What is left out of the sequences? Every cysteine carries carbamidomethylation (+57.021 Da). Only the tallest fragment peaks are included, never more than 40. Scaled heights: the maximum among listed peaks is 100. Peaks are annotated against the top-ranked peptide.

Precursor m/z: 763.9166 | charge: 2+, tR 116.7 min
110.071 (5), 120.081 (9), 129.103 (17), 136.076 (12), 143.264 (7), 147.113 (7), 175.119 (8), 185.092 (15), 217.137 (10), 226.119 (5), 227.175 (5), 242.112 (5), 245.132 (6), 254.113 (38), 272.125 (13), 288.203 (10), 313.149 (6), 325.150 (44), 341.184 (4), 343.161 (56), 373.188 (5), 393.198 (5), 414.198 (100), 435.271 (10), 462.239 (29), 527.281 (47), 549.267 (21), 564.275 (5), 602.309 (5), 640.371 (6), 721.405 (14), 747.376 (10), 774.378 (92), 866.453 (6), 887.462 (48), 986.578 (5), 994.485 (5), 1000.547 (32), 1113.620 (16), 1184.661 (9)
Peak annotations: 147.113 = y1 | 462.239 = y4 | 549.267 = y5 | 774.378 = y7 | 887.462 = y8 | 1000.547 = y9 | 1113.620 = y10 | 1184.661 = y11 | 185.092 = b2 | 272.125 = b3 | 343.161 = b4 | 414.198 = b5 | 527.281 = b6 | 640.371 = b7 | 129.103 = y1-H2O | 254.113 = b3-H2O | 325.150 = b4-H2O | 226.119 = int. PQ | 227.175 = int. LI | 313.149 = int. PQS
First choice: [+42.0106]-AASAALILPQSPSMK
ID confidence: 99%
Lower-ranked matches: none in contention
Calculated mass: 1525.8174 Da | Mass error: +0.8 ppm | Explained intensity: 81% | Backbone bonds with an ion: 10 of 14

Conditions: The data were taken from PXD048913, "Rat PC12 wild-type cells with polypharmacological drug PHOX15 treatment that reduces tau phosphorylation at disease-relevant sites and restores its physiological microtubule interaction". The sample analysed here came from Rattus norvegicus. Enzyme used for proteolysis: trypsin. These spectra were measured on Q Exactive.